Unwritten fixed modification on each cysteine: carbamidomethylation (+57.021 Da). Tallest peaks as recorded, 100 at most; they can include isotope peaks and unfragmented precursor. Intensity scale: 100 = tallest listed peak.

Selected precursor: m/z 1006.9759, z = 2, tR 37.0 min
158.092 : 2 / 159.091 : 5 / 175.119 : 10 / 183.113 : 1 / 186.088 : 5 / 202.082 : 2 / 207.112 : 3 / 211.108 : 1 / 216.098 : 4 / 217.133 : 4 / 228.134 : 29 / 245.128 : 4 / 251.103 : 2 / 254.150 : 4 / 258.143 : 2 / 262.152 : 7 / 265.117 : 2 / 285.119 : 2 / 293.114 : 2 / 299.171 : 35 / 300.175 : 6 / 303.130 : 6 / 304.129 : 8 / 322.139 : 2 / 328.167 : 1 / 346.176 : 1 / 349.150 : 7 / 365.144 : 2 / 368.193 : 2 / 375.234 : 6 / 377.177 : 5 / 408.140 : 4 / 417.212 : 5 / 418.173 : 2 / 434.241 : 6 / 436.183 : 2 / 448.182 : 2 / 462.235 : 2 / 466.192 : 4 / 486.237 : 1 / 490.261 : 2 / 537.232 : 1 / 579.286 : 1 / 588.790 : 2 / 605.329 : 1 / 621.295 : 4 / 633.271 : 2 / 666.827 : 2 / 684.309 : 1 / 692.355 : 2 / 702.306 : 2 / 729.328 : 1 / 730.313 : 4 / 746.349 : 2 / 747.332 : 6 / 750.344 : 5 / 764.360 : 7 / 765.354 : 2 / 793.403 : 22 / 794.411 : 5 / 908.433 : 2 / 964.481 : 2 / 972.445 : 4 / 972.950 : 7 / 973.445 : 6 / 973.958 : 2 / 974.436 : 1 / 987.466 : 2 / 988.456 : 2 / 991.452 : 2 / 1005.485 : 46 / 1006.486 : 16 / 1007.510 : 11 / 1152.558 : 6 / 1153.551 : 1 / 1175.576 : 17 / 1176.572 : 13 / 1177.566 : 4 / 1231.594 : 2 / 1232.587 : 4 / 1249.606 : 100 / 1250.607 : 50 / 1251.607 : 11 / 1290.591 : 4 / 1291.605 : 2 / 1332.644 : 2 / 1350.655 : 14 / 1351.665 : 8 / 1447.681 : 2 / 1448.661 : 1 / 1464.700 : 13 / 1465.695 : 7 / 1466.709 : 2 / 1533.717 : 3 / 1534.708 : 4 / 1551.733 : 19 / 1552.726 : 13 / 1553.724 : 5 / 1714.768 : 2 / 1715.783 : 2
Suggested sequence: INAYSNTPFPDTSTELSR (0.90)
Molecular formula: C87H133N23O32
Protein match: Uncharacterized protein (MXAN_4860, Q1D2V4)
Observed mass: 2011.937 Da
Order not shown by the fragments: I1-N2, F9-P10, T14-E15
Fragment assignments: 158.092 [y1-NH3]; 175.119 [y1]; 186.088 [internal NA]; 202.082 [internal SN]; 211.108 [b2-NH3]; 216.098 [internal NT]; 228.134 [b2]; 245.128 [y2-NH3]; 251.103 [internal YS]; 262.152 [y2]; 285.119 [internal SNT-H2O]; 299.171 [b3]; 300.175 [b3 13C]; 303.130 [internal SNT]; 304.129 [internal AYS-H2O]; 322.139 [internal AYS]; 328.167 [internal TPF-H2O]; 346.176 [internal TPF]; 349.150 [internal NAY]; 365.144 [internal YSN]; 375.234 [y3]; 434.241 [a4]; 436.183 [internal NAYS]; 462.235 [b4]; 466.192 [internal YSNT]; 605.329 [y5]; 666.827 [y12-H2O++]; 692.355 [y6]; 746.349 [b7-H2O]; 747.332 [b7-NH3]; 764.360 [b7]; 793.403 [y7]; 794.411 [y7 13C]; 908.433 [y8]; 987.466 [y9-H2O]; 988.456 [y9-NH3]; 991.452 [b9-NH3]; 1152.558 [y10]; 1231.594 [y11-H2O]; 1232.587 [y11-NH3]; 1249.606 [y11]; 1250.607 [y11 13C]; 1251.607 [y11 13C2]; 1332.644 [y12-H2O]; 1350.655 [y12]; 1351.665 [y12 13C]; 1447.681 [y13-NH3]; 1464.700 [y13]; 1465.695 [y13 13C]; 1466.709 [y13 13C2]; 1533.717 [y14-H2O]; 1534.708 [y14-NH3]; 1551.733 [y14]; 1552.726 [y14 13C]; 1553.724 [y14 13C2]

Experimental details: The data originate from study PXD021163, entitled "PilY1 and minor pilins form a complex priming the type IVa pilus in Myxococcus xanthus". Sample from Myxococcus xanthus DK 1622. Conditions of this sample: strain: DK1622 derivative. Digestion: trypsin. Instrument used: Q Exactive.